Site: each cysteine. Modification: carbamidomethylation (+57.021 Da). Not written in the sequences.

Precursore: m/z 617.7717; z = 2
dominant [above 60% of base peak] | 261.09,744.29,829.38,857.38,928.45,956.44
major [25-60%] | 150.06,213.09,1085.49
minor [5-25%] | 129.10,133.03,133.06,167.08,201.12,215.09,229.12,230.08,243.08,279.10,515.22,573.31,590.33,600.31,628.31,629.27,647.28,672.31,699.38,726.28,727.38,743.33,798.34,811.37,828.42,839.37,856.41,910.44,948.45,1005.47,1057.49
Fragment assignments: [(150.06, "y1 +M"), (279.10, "y2 +E"), (948.45, "y8"), (1005.47, "y9 +G"), (230.08, "b3 +GGD"), (629.27, "b7"), (744.29, "b8 +D"), (857.38, "b9 +I"), (956.44, "b10 +V"), (1085.49, "b11 +E"), (261.09, "y2-H2O"), (726.28, "b8-H2O"), (839.37, "b9-H2O"), (829.38, "a9"), (928.45, "a10"), (1057.49, "a11"), (201.12, "int DI-CO"), (229.12, "int DI")]
Likeliest peptide: GGDGGERDIVEM
Assignment confidence: almost certain
Could also be: none
PTMs: none; Molecular formula: C48H79N15O21S; Monoisotopic mass: 1233.5296 Da; Matched intensity: 74%; Bonds covered: 7 of 11; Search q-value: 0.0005; Source protein: DUF3598 domain-containing protein (C05D2.8, O45136); Protein positions: 76-87; Protein's organism: Caenorhabditis elegans; Observed mass: 1233.529 Da; Cleavage: one end was not made by the enzyme; Order not fixed by the main ion series: G1-D3, G5-R7

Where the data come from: The sample originates from Caenorhabditis elegans. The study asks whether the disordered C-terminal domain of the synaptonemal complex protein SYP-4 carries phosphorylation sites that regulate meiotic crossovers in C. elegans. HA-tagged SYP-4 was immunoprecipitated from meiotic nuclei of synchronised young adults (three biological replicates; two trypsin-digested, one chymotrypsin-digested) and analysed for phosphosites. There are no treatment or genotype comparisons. Proteins were digested with chymotrypsin.